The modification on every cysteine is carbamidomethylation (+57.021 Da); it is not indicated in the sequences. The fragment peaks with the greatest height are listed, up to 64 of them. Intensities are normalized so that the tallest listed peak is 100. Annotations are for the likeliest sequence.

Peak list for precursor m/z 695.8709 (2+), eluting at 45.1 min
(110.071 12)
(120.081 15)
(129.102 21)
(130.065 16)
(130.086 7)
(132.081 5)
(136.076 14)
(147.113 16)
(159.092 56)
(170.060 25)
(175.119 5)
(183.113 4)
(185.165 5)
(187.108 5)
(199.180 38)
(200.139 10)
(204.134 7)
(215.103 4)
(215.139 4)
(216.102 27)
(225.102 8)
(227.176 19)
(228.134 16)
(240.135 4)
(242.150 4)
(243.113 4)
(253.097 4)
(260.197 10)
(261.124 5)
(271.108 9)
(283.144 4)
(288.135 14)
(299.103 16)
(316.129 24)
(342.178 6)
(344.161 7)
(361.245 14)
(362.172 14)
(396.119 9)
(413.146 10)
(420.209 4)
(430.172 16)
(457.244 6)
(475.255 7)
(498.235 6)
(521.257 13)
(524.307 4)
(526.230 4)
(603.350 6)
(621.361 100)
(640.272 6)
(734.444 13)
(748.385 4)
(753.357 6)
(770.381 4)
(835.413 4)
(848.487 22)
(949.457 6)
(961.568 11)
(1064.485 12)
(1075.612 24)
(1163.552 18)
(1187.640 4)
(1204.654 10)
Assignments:
147.113	y1 +K
260.197	y2 +L
361.245	y3 +T
524.307	y4 +Y
621.361	y5 +P
734.444	y6 +I
848.487	y7 +N
961.568	y8 +L
1075.612	y9 +N
1204.654	y10 +E
316.129	b2 +WE
430.172	b3 +N
770.381	b6 +LNI
129.102	y1-H2O
130.086	y1-NH3
603.350	y5-H2O
1187.640	y10-NH3
413.146	b3-NH3
526.230	b4-NH3
640.272	b5-NH3
753.357	b6-NH3
288.135	a2
200.139	internal-NL-CO
215.139	internal-TL
228.134	internal-NL
261.124	internal-PY
342.178	internal-NLN
344.161	internal-PYT-H2O
362.172	internal-PYT
475.255	internal-IPYT
136.076	imm(Y)
159.092	imm(W)
ID: WENLNIPYTLK
ID confidence: 0.99
Alternatives: none
Modified residues: none
Theoretical neutral mass: 1389.7293 Da
Mass error: -1.4 ppm
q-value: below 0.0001
Observed mass: 1389.727 Da
Probably mixed in: LIVDNSNITSEGK (2+, m/z 695.36): y2 204.134, b2 227.176, y4 420.209, y5 521.257, y7 748.385, y8 835.413, y9 949.457, y10 1064.485, y11 1163.552

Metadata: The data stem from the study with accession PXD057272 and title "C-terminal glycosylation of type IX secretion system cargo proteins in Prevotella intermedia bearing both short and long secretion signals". This one is from Prevotella intermedia ATCC 25611 = DSM 20706. Experimental condition: strain: ATCC 25611; medium: brain-heart infusion and tryptic soy broth with hemin, vitamin K and cysteine; time: 24 h growth. Digestion protease: trypsin. Spectra were acquired on Orbitrap Fusion Lumos.